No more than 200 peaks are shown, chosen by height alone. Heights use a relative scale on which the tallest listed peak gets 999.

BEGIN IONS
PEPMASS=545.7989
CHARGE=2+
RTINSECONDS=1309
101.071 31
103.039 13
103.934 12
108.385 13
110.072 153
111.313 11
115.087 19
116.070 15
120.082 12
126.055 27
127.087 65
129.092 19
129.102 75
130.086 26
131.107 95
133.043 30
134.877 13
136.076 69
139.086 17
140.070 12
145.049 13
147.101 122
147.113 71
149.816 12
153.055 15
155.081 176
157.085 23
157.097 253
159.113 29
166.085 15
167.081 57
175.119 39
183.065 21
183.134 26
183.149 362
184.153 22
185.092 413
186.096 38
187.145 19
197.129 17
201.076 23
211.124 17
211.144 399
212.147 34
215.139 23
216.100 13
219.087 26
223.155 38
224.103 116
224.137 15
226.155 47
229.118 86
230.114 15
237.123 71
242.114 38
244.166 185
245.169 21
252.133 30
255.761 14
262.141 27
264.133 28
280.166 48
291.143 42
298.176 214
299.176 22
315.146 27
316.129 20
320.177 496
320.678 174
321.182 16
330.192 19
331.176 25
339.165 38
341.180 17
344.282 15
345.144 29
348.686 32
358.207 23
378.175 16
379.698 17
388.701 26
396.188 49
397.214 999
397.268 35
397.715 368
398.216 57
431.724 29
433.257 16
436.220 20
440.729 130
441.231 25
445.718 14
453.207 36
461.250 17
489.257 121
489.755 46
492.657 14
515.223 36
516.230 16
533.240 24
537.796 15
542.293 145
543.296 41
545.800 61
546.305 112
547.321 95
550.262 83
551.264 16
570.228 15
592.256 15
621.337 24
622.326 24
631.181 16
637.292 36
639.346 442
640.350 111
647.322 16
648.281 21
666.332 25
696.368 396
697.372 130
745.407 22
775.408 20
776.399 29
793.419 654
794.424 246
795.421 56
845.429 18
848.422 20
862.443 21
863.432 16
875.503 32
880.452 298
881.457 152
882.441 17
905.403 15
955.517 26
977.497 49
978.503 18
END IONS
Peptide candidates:
#1 LPSPGPPSNPK - high, 99%
PTMs: none
Share of listed intensity explained: 79%
Bonds covered: 9 of 10
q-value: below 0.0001
Protein match: Uncharacterized protein (CHLRE_09g393954v5, A8J098)
Observed mass: 1089.583 Da
Labelled peaks: internal PG-CO 127.087; y1-H2O 129.102; y1-NH3 130.086; y1 147.113; internal PG 155.081; internal PS-CO 157.097; internal PS-H2O 167.081; a2 183.149; a2 M+1 184.153; internal PS 185.092; internal PS M+1 186.096; b2 211.144; b2 M+1 212.147; internal SPG-H2O 224.103; y2-H2O 226.155; internal SPG 242.114; y2 244.166; y2 M+1 245.169; internal PGP 252.133; b3-H2O 280.166; b3 298.176; b3 M+1 299.176; y6++ 320.177; y6++ M+1 320.678; y6++ M+2 321.182; internal PSPG 339.165; y3-NH3 341.180; y7++ 348.686; y3 358.207; y8-NH3++ 388.701; internal PPSN 396.188; y8++ 397.214; y8++ M+1 397.715; y8++ M+2 398.216; y9-H2O++ 431.724; internal PSPGP 436.220; y9++ 440.729; y9++ M+1 441.231; y10++ 489.257; y10++ M+1 489.755; y5 542.293; y5 M+1 543.296; precursor++ 545.800; internal PGPPSN 550.262; internal PGPPSN M+1 551.264; y6-H2O 621.337; y6-NH3 622.326; y6 639.346; y6 M+1 640.350; y7 696.368; y7 M+1 697.372; y8-H2O 775.408; y8-NH3 776.399; y8 793.419; y8 M+1 794.424; y8 M+2 795.421; y9-H2O 862.443; y9-NH3 863.432; y9 880.452; y9 M+1 881.457; y10 977.497; y10 M+1 978.503

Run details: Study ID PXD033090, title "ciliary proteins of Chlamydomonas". Sample origin: Chlamydomonas reinhardtii. Experimental condition: strain: 21gr (CC-1690, mt+); genotype: wild type; material: cilia. Cleaved with trypsin. Fragmentation was carried out by HCD, with Q Exactive HF as the instrument.